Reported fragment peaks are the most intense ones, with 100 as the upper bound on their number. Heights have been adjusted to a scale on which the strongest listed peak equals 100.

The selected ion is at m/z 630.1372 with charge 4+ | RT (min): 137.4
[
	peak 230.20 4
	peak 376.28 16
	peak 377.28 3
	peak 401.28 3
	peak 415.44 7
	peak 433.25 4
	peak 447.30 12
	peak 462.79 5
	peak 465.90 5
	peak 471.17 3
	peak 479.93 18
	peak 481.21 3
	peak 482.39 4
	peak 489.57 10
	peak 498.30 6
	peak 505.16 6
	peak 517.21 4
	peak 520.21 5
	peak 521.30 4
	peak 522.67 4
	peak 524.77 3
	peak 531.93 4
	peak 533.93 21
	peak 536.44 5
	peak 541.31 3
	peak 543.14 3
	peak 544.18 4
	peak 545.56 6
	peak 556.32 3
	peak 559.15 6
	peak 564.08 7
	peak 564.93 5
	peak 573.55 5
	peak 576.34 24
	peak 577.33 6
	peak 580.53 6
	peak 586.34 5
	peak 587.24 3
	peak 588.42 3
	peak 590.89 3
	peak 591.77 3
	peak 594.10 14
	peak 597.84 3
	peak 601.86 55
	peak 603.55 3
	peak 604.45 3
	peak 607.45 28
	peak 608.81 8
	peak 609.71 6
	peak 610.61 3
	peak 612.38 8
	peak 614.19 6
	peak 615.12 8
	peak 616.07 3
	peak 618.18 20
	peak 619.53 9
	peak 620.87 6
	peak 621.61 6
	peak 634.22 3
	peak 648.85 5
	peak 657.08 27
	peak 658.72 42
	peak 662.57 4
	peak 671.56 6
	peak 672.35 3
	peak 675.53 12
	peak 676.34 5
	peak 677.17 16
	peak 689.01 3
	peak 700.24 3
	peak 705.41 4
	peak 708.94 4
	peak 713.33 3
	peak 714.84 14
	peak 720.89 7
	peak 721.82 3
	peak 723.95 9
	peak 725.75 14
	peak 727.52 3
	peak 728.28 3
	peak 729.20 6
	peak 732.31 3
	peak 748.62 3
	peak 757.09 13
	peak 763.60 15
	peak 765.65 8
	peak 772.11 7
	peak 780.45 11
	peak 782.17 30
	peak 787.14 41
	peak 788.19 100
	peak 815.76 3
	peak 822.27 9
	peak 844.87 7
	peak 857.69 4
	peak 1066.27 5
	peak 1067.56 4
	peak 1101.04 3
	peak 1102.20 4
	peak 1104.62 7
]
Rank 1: (tmt)-IK(tmt)EELEDLNK(tmt)EIK(tmt) (99%)
PTMs: a TMT 6/10/11-plex tag on the N-terminus, a TMT 6/10/11-plex tag on K2, a TMT 6/10/11-plex tag on K10 and a TMT 6/10/11-plex tag on K13 | Formula: C102[13C]16H201N21[15N]4O33 | Theoretical neutral mass: 2516.5237 Da | Error: -1.6 ppm | Explained intensity: 22% | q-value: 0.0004 | From protein: Syntaxin-2 (STX2, P32856) | Position in protein: 70-82 | Neutral mass: 2516.520 Da
Labelled peaks: 601.86 y(6) 2+, 658.72 b(7) 2+, 618.18 y(3), 479.93 b(4) 2+, 376.28 y(1), 677.17 b(11) 3+, 780.45 y(9) 2+, 489.57 y(2), 723.95 y(8) 2+, 377.28 y(1) isotope

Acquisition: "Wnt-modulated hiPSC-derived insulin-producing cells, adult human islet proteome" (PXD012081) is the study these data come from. Sampled organism(s): Homo sapiens. Sample conditions: run type: fraction series; material: hiPSC-derived pancreatic endocrine cells and adult pancreatic islets (mixed in TMT pool); extract: basic pH reversed-phase peptide fraction. The digestion used trypsin. Spectra were recorded on Orbitrap Fusion using CID fragmentation. Expect fragment mass errors of up to 0.5 m/z.